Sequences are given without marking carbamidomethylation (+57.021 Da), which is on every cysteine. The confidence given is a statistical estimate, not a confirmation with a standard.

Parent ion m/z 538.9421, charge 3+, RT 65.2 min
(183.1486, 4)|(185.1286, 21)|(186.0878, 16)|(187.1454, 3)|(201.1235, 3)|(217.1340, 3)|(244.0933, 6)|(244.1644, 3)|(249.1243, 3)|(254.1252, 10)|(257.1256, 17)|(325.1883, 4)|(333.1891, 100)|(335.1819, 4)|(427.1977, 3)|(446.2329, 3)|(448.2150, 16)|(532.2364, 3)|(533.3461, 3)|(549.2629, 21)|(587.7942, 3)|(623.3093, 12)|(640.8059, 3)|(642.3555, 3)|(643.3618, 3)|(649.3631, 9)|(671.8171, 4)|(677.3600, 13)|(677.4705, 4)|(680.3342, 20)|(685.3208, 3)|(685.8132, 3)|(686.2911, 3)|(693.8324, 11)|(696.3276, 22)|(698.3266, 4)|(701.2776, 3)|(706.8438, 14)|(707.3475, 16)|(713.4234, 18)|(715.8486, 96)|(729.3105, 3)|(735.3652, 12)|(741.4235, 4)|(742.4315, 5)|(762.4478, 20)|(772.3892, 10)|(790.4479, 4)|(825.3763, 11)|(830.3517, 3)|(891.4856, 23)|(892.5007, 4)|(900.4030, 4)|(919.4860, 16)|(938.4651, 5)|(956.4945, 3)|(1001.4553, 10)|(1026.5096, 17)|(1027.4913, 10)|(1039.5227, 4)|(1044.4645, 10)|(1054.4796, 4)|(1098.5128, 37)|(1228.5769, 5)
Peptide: none found

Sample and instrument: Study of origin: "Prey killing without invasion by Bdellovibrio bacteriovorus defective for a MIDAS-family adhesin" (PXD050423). Recorded for this sample: organism: Escherichia coli prey with Bdellovibrio bacteriovorus predator; strain: B. bacteriovorus HD100 Δbd0875 on E. coli S17-1; material: empty bdelloplasts enriched by Percoll gradient; genotype: predator deletion of bd0875 (MIDAS adhesin). The protease here was trypsin. Instrument: Q Exactive (fragmentation by HCD).